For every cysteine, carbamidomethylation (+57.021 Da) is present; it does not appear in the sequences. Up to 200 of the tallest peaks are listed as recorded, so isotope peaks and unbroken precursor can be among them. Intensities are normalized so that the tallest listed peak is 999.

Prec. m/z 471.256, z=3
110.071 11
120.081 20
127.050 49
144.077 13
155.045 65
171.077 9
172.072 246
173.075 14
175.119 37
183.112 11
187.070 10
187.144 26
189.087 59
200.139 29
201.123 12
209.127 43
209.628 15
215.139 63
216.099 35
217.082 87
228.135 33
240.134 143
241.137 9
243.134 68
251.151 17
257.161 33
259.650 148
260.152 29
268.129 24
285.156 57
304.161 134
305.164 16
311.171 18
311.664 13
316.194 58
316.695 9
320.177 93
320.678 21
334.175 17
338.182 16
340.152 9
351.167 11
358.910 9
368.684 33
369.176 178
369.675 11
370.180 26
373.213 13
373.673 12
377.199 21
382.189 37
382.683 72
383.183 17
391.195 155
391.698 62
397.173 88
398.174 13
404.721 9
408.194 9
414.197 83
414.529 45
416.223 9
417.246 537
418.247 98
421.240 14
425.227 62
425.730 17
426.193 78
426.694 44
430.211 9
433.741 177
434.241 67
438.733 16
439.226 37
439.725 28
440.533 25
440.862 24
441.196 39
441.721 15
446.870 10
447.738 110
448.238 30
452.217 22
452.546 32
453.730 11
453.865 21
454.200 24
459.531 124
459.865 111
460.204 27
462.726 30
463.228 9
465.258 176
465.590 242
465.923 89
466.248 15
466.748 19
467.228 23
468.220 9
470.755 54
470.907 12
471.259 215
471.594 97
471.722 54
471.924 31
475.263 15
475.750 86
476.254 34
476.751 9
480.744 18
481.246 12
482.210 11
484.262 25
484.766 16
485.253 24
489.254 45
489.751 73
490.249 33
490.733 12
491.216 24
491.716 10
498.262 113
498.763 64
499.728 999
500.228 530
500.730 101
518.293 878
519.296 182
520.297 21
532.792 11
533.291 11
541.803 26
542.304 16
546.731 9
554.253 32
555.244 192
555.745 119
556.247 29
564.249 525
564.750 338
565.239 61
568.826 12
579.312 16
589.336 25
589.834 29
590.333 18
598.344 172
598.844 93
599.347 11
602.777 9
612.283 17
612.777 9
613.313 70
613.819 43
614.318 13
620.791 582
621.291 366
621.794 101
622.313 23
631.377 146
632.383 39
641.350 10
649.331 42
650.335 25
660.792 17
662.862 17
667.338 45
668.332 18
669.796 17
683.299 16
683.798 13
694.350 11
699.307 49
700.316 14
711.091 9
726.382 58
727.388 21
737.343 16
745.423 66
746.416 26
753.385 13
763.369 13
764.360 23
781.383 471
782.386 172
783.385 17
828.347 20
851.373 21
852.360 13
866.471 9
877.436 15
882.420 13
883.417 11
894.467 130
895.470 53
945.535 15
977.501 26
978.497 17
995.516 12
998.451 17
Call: SEIHSINITIER, almost certain
Modified residues: none; Calculated mass: 1410.7467 Da; Explained intensity: 42%; Cleavages seen: 11 of 11; Measured neutral mass: 1410.746 Da; Order taken from the database: none
Peak assignments: 175.119 is y1, 304.161 is y2, 417.246 is y3, 209.127 is y3 2+, 518.293 is y4, 259.650 is y4 2+, 631.377 is y5, 316.194 is y5 2+, 745.423 is y6, 373.213 is y6 2+, 945.535 is y8, 541.803 is y9 2+, 598.344 is y10 2+, 662.862 is y11 2+, 217.082 is b2, 467.228 is b4, 554.253 is b5, 667.338 is b6, 334.175 is b6 2+, 781.383 is b7, 391.195 is b7 2+, 894.467 is b8, 447.738 is b8 2+, 995.516 is b9, 498.262 is b9 2+, 421.240 is y7-NH3 2+, 532.792 is y9-H2O 2+, 589.336 is y10-H2O 2+, 589.834 is y10-NH3 2+, 649.331 is b6-H2O, 763.369 is b7-H2O, 764.360 is b7-NH3, 382.189 is b7-H2O 2+, 382.683 is b7-NH3 2+, 877.436 is b8-NH3, 438.733 is b8-H2O 2+, 439.226 is b8-NH3 2+, 977.501 is b9-H2O, 489.254 is b9-H2O 2+, 489.751 is b9-NH3 2+, 189.087 is a2, 753.385 is a7, 866.471 is a8, 471.259 is parent 3+, 183.112 is internal SI-H2O, 187.144 is internal IT-CO, 200.139 is internal IN-CO, 201.123 is internal SI, 215.139 is internal IT, 228.135 is internal IN, 243.134 is internal EI, 251.151 is internal IH, 338.182 is internal IHS, 110.071 is immonium H, 209.628 is y3 2+ isotope, 260.152 is y4 2+ isotope, 305.164 is y2 isotope, 316.695 is y5 2+ isotope, 383.183 is b7-NH3 2+ isotope, 391.698 is b7 2+ isotope, 418.247 is y3 isotope, 439.725 is b8-NH3 2+ isotope, 448.238 is b8 2+ isotope, 471.594 is parent 3+ isotope, 471.924 is parent 3+ 2nd isotope, 490.249 is b9-NH3 2+ isotope, 498.763 is b9 2+ isotope, 519.296 is y4 isotope, 520.297 is y4 2nd isotope, 533.291 is y9-H2O 2+ isotope, 542.304 is y9 2+ isotope, 590.333 is y10-NH3 2+ isotope, 598.844 is y10 2+ isotope, 599.347 is y10 2+ 2nd isotope, 632.383 is y5 isotope, 650.335 is b6-H2O isotope, 782.386 is b7 isotope, 783.385 is b7 2nd isotope, 895.470 is b8 isotope, 978.497 is b9-H2O isotope

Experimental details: Recorded for this sample: run type: standard. The technique used to fragment the peptides was HCD. Sample: chemically synthesised peptides.